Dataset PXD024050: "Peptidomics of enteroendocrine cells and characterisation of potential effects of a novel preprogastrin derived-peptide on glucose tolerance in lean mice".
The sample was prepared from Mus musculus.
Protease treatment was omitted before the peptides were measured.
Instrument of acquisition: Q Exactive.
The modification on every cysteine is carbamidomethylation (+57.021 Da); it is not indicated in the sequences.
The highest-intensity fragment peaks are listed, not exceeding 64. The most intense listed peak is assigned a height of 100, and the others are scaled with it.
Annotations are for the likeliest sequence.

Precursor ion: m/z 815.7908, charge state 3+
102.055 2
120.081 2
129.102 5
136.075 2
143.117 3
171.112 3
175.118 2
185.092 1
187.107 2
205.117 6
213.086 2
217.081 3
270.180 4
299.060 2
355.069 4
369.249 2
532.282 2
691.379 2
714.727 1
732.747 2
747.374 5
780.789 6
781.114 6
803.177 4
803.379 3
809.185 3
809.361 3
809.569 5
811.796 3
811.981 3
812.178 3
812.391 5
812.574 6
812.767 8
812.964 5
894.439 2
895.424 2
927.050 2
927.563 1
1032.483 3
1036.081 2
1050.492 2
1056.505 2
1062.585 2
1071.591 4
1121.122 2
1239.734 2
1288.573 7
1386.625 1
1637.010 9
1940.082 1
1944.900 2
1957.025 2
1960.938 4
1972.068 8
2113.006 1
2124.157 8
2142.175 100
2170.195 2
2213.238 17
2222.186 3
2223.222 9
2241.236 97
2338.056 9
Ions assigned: 102.055 is imm. E; 143.117 is a2; 171.112 is b2; 187.107 is y2-H2O; 205.117 is y2; 217.081 is int. SE; 270.180 is b3; 369.249 is b4; 809.361 is y8; 927.050 is b17++; 1062.585 is b20-H2O++; 1071.591 is b20++; 1121.122 is b21++; 1239.734 is b11; 1637.010 is b15; 2124.157 is b20-H2O; 2142.175 is b20; 2213.238 is a21; 2223.222 is b21-H2O; 2241.236 is b21
Best candidate: AVVVKKIETRDGKLVSESSDVVS
Confidence: 90%
Cleavages seen: 8 of 22
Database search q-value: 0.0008
Observed mass: 2444.351 Da
Residues whose order the peaks leave open: A1-V2, K5-D11, G12-V15, S16-E17, S18-D20, V22-S23